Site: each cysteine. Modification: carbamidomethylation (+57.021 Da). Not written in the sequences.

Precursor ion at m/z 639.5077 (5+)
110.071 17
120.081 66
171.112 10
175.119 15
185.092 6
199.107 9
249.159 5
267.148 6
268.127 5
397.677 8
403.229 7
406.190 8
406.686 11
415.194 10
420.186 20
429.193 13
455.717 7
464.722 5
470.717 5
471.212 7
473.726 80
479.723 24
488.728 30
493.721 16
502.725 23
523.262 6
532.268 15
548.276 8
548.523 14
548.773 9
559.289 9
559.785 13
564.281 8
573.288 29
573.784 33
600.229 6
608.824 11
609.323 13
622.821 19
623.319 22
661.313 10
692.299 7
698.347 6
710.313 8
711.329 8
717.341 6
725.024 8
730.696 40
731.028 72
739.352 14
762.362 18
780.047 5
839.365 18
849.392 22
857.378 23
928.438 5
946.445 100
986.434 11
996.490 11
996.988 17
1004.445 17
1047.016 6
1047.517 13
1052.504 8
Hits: {"EKHGEEFFPTSNSLLHGTHVPSTEEIDR": "99%"}
Molecular formula: C139H209N39O48
Theoretical neutral mass: 3192.5112 Da
Backbone bonds with an ion: 14 of 27
From protein: Pre-mRNA-splicing factor SYF2 (SYF2, O95926)
Location: 154-181
Taxon: Homo sapiens
Observed mass: 3192.502 Da
Residues the ladder does not order: E1-E6, S11-L15, H16-H19, I26-D27
Fragment assignments:
110.071 17 imm H
120.081 66 imm F
171.112 10 internal-PT-CO
175.119 15 y1
185.092 6 internal-PS
199.107 9 internal-PT
249.159 5 unknown
267.148 6 unknown
268.127 5 unknown
397.677 8 unknown
403.229 7 y3
406.190 8 unknown
406.686 11 unknown
415.194 10 unknown
420.186 20 b7-H2O 2+
429.193 13 b7 2+
455.717 7 unknown
464.722 5 y8-H2O 2+
470.717 5 unknown
471.212 7 unknown
473.726 80 y8 2+
479.723 24 unknown
488.728 30 unknown
493.721 16 b8-H2O 2+
502.725 23 b8 2+
523.262 6 y9 2+
532.268 15 y4
548.276 8 unknown
548.523 14 unknown
548.773 9 unknown
559.289 9 unknown
559.785 13 unknown
564.281 8 unknown
573.288 29 unknown
573.784 33 unknown
600.229 6 unknown
608.824 11 unknown
609.323 13 unknown
622.821 19 unknown
623.319 22 unknown
661.313 10 y5
692.299 7 b6-H2O
698.347 6 y19 3+
710.313 8 b6
711.329 8 unknown
717.341 6 unknown
725.024 8 unknown
730.696 40 y20 3+
731.028 72 y20 3+ isotope
739.352 14 y13 2+
762.362 18 y6
780.047 5 unknown
839.365 18 b7-H2O
849.392 22 y7
857.378 23 b7
928.438 5 y8-H2O
946.445 100 y8
986.434 11 b8-H2O
996.490 11 y18 2+
996.988 17 y18 2+ isotope
1004.445 17 b8
1047.016 6 y19 2+
1047.517 13 y19 2+ isotope
1052.504 8 unknown

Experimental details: The sample comes from Homo sapiens. Protease: trypsin. Ions fragmented via HCD.